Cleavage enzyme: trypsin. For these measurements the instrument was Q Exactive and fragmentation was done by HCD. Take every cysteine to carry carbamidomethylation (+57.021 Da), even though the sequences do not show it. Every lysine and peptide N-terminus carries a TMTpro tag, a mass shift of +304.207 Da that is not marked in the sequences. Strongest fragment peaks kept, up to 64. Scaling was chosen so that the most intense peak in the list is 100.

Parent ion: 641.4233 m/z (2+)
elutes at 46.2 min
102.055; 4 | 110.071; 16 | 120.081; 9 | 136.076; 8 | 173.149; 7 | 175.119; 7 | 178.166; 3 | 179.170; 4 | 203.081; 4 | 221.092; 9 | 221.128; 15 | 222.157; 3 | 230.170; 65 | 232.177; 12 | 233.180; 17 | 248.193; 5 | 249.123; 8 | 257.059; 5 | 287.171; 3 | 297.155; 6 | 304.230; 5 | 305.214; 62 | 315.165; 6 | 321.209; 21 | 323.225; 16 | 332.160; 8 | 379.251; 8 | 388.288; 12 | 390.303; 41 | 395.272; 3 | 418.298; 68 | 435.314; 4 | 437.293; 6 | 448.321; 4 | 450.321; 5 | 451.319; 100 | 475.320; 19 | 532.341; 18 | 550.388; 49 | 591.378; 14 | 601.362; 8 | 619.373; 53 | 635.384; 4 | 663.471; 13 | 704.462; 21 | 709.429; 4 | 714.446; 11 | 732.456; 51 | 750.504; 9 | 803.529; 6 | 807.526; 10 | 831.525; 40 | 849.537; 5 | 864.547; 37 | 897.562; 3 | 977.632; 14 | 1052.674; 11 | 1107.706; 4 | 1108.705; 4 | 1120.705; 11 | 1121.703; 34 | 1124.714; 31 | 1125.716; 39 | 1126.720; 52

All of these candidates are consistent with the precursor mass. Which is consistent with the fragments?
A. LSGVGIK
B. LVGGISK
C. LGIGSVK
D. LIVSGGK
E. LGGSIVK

LGGSIVK, choice E. Matched b and y fragment ions: 4 for A, 4 for B, 8 for C, 4 for D and 12 for E.

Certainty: 99%
Ions assigned: 305.21: tag ion; 315.17: internal GGSI; 390.30: a1; 418.30: b1; 451.32: y1; 475.32: b2; 532.34: b3; 550.39: y2; 591.38: a4; 601.36: b4-H2O; 619.37: b4; 663.47: y3; 704.46: a5; 714.45: b5-H2O; 732.46: b5; 750.50: y4; 803.53: a6; 807.53: y5; 831.53: b6; 864.55: y6